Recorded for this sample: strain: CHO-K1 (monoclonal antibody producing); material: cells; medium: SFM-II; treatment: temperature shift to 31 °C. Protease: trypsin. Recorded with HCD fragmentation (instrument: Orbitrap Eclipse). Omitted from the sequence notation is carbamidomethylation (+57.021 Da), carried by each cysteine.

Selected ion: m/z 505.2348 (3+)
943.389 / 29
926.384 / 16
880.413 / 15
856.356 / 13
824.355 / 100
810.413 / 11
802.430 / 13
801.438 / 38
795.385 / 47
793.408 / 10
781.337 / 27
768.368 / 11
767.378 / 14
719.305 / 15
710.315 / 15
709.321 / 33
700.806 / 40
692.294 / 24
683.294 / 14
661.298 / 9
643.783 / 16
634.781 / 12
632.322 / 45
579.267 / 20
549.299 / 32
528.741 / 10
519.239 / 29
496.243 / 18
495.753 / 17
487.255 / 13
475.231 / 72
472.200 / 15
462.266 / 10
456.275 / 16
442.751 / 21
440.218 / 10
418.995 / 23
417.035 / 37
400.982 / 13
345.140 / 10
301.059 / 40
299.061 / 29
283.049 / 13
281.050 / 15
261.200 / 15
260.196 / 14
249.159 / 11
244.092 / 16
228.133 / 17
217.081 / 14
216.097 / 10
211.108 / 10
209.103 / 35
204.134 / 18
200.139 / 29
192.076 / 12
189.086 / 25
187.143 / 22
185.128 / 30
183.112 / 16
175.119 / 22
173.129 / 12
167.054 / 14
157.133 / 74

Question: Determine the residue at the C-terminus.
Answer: Lysine (K).

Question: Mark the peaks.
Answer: 475.231 y4, 719.305 y6, 856.356 y7, 943.389 y8, 472.200 y8++, 528.741 y9++, 579.267 y10++, 643.783 y11++, 700.806 y12++, 228.133 b2, 795.385 b7, 634.781 y11-H2O++, 692.294 y12-NH3++, 211.108 b2-NH3, 440.218 b4-H2O, 200.139 a2, 345.140 int NET

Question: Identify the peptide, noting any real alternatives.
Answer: INETISHEDPCAK [confident, 99%]
Apparently also in the isolation window: ALDCSSSIR [z=2] - 175.119 y1, 185.128 b2, 462.266 y4, 549.299 y5, 709.321 y6, 824.355 y7